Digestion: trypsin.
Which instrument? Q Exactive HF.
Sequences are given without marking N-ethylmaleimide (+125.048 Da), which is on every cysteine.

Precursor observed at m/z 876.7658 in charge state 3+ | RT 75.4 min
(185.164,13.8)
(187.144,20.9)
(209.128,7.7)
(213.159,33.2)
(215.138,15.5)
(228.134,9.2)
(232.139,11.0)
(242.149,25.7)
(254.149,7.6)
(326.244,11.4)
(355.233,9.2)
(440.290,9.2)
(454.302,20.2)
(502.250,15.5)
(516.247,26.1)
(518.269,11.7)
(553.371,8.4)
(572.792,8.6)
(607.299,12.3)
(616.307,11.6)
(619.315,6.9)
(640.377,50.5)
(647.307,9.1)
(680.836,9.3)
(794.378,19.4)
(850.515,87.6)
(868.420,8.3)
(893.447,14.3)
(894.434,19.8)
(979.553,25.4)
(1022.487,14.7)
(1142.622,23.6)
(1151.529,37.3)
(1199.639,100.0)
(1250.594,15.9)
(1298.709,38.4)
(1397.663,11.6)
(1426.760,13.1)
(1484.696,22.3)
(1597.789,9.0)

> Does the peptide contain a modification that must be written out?
Modifications to report: none.

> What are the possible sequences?
TLLHDADAGHLSFVEEVFENQTR, 0.99

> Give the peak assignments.
518.269 y4
647.307 y5
794.378 y6
893.447 y7
1022.487 y8
1151.529 y9
1250.594 y10
1397.663 y11
1484.696 y12
1597.789 y13
215.138 b2
894.434 b9
516.247 b10^2
572.792 b11^2
616.307 b12^2
868.420 b16^2
607.299 b12-H2O^2
680.836 b13-H2O^2
187.144 a2
Probable co-eluting peptide: VLIQVGYEPLPPTIGR (2+), giving b2 213.159, y2 232.139, b3 326.244, b4 454.302, b5 553.371, y6 640.377, y8 850.515, y9 979.553, y10 1142.622, y11 1199.639, y12 1298.709, y13 1426.760